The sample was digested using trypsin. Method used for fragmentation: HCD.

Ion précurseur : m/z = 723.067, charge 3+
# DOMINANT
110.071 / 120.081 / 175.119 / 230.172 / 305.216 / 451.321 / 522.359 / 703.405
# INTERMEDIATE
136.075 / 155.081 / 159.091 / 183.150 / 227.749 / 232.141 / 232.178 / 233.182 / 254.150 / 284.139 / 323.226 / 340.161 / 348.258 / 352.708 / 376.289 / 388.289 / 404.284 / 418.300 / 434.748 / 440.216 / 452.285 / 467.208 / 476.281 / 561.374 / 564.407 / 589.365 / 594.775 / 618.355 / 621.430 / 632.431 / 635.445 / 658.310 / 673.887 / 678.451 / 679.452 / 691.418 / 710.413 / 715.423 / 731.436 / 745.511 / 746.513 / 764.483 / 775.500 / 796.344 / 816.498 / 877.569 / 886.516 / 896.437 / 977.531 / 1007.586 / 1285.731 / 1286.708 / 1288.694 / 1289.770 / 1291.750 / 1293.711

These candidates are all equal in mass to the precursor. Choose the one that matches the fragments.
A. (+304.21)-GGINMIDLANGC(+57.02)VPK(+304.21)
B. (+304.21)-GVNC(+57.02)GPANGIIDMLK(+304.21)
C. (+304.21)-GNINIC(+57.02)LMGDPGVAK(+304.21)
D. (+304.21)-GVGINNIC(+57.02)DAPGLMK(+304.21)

C, namely (+304.21)-GNINIC(+57.02)LMGDPGVAK(+304.21). Ion matches (b and y): 1 for A, 2 for B, 9 for C and 1 for D.

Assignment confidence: 0.99
Identified fragments: y1 +K(+304.21) at 451.321; y2 +A at 522.359; y3 +V at 621.430; y4 +G at 678.451; y5 +P at 775.500; b2 +(+304.21)-GN at 476.281; b3 +I at 589.365; b4 +N at 703.405; b5 +I at 816.498; a3 at 561.374; int. PGV at 254.150; cleaved tag at 305.216